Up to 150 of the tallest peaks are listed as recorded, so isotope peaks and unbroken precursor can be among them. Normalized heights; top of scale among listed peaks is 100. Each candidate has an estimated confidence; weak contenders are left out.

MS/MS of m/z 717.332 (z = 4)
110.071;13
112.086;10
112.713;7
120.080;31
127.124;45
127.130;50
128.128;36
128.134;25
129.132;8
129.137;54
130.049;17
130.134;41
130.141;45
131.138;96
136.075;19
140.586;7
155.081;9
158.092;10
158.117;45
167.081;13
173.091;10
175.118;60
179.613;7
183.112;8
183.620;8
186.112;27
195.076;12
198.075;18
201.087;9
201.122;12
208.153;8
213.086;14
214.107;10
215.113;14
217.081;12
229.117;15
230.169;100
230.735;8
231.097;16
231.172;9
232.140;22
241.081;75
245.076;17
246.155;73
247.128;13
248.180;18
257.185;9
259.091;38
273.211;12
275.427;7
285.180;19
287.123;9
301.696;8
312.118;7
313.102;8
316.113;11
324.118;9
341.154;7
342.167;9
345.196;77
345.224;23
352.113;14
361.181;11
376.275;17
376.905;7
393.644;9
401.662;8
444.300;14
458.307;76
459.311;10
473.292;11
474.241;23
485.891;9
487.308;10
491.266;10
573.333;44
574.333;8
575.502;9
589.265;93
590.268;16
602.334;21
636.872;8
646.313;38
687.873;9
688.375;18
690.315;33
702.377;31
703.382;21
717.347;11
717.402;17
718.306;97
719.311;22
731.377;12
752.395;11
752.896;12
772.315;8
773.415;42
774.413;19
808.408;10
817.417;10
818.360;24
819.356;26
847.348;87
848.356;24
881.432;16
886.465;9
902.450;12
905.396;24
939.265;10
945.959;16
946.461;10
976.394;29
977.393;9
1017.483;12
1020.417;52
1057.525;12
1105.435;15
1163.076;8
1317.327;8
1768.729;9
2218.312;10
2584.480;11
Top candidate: [+229.1629]-N[+0.9840]EDEEEEEEEK[+229.1629]DEAEDLLGR [near certain, 99%]
Calculated mass: 2865.2929 Da; Explained intensity: 54%; Bonds covered: 17 of 19; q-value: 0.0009; Precursor neutral mass: 2865.299 Da
Identified fragments:
  112.086 imm R-NH3
  127.124 reporter
  127.130 reporter
  128.128 reporter
  128.134 reporter
  129.132 reporter
  129.137 reporter
  130.134 reporter
  130.141 reporter
  131.138 reporter
  158.092 y1-NH3
  175.118 y1
  215.113 y2-NH3
  230.169 intact tag
  231.172 intact tag M+1
  232.140 y2
  316.113 int. DEA
  345.196 b1
  345.224 y3
  458.307 y4
  459.311 y4 M+1
  474.241 b2
  573.333 y5
  574.333 y5 M+1
  589.265 b3
  590.268 b3 M+1
  602.334 int. EK[+229.1629]D
  687.873 y10++
  702.377 y6
  703.382 y6 M+1
  731.377 int. EEK[+229.1629]D
  752.395 y11++
  752.896 y11++ M+1
  773.415 y7
  774.413 y7 M+1
  808.408 y12-NH3++
  819.356 a5
  847.348 b5
  848.356 b5 M+1
  881.432 y13++
  902.450 y8
  945.959 y14++
  946.461 y14++ M+1
  976.394 b6
  977.393 b6 M+1
  1017.483 y9
  1105.435 b7

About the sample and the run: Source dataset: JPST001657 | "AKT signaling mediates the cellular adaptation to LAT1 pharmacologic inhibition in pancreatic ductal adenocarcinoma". Species of origin: Homo sapiens. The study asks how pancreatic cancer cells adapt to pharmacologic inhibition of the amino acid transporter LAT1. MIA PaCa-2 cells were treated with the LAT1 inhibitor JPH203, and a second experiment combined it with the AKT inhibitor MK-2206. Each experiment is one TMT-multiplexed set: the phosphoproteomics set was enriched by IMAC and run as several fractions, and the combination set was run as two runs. Sample conditions: strain: MIA PaCa-2; material: cells. The proteins had been digested by trypsin. MS used: Q Exactive.